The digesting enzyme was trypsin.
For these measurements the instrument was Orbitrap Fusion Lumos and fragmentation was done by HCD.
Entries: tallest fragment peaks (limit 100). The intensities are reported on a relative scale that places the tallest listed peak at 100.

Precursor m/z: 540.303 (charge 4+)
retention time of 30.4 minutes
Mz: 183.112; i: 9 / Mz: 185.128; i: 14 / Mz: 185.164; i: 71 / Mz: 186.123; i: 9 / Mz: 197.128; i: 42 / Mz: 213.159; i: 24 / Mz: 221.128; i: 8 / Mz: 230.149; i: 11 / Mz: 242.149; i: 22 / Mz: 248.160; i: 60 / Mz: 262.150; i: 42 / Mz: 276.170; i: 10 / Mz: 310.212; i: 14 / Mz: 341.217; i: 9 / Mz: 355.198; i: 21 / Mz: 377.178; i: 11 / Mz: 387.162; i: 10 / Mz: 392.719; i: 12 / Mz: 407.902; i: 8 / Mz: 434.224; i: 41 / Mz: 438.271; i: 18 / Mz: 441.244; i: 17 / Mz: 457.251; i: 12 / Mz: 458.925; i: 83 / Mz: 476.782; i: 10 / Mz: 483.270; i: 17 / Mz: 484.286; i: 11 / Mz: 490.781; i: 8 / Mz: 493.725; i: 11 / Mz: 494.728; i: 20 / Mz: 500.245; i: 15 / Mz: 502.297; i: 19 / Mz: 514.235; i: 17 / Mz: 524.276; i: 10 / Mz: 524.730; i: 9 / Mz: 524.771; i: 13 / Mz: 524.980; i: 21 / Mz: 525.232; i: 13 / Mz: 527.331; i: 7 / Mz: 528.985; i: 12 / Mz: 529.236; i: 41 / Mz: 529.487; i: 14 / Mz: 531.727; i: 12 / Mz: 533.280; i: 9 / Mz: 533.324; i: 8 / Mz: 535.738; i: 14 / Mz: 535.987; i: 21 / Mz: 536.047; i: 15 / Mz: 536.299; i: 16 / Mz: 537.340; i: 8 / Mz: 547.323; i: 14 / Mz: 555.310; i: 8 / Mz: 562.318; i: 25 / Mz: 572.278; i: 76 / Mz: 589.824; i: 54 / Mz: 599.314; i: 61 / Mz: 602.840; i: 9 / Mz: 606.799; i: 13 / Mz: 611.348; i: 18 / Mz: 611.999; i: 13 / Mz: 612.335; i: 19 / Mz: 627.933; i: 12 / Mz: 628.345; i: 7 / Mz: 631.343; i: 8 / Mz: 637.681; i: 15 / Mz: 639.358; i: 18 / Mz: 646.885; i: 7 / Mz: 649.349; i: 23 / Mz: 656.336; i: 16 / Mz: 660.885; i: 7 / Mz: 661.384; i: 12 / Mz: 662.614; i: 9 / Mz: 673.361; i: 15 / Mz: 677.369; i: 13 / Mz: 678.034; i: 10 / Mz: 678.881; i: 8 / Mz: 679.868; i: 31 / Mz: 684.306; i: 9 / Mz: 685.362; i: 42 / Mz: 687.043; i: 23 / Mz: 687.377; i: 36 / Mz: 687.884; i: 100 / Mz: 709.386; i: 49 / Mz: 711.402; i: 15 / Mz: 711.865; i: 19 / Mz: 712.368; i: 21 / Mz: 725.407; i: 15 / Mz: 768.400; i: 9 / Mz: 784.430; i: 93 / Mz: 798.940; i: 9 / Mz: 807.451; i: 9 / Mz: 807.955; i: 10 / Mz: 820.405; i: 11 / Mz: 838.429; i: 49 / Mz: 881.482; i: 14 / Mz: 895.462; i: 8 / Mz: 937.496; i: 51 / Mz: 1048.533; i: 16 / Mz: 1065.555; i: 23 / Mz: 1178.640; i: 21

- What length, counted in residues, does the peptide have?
  Residue count: 19.

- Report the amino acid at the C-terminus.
  K, that is, lysine.

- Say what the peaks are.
  248.160: y2; 434.224: y4; 562.318: y5; 709.386: y6; 355.198: y6(2+); 838.429: y7; 937.496: y8; 1065.555: y9; 533.280: y9(2+); 1178.640: y10; 589.824: y10(2+); 639.358: y11(2+); 687.884: y12(2+); 458.925: y12(3+); 649.349: y17(3+); 687.043: y18(3+); 213.159: b2; 484.286: b4; 599.314: b5; 656.336: b6; 784.430: b7; 392.719: b7(2+); 262.150: b7(3+); 881.482: b8; 441.244: b8(2+); 490.781: b9(2+); 547.323: b10(2+); 611.348: b11(2+); 407.902: b11(3+); 660.885: b12(2+); 725.407: b13(2+); 798.940: b14(2+); 637.681: b17(3+); 230.149: y2-18; 1048.533: y9-17; 524.276: y9-18(2+); 524.771: y9-17(2+); 678.881: y12-18(2+); 602.840: b11-17(2+); 185.164: a2; 628.345: a6; 536.047: prec-17(4+); 186.123: int(GK); 197.128: int(PV); 242.149: int(IQ); 276.170: int(FK); 310.212: int(PVI); 341.217: int(VIQ); 387.162: int(DRN[+0.9840]); 438.271: int(PVIQ); 457.251: int(RN[+0.9840]GK); 500.245: int(IDRN[+0.9840]); 537.340: int(PVIQV); 536.299: prec-17(4+) iso1; 661.384: b12(2+) iso1; 687.377: y18(3+) iso1

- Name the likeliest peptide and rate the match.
  1. VIDRN[+0.9840]GKPVIQVEFKGETK	0.99

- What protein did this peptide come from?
  Heat shock protein 70-like protein (CTHT_0007430, G0RYP6, Chaetomium thermophilum), residues 92 to 110.

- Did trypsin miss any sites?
  Missed sites: 2, after R4 and K15.